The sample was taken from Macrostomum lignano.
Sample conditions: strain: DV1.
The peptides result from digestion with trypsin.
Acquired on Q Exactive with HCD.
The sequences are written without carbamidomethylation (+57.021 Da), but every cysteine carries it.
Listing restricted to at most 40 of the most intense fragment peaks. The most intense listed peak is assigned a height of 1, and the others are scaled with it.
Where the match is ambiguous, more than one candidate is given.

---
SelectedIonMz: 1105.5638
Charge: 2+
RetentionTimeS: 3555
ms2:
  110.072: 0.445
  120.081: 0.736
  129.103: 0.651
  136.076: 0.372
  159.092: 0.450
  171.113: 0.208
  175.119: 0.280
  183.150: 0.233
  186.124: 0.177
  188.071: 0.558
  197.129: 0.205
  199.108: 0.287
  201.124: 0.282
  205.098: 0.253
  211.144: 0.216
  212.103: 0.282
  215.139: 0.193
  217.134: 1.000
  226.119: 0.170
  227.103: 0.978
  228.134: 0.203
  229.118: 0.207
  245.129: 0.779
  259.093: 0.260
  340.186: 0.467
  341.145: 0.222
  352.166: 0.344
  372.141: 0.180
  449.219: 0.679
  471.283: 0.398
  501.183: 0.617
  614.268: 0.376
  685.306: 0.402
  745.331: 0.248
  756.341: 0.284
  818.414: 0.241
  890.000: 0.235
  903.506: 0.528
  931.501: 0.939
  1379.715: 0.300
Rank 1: DLMDRNPELNSLLNNPEIL
Assignment confidence: tentative, 60%
Measured neutral mass: 2209.113 Da
Assigned peaks: a2 at 201.124; b2 at 229.118; y4 at 471.283; b5-NH3 at 614.268; b6 at 745.331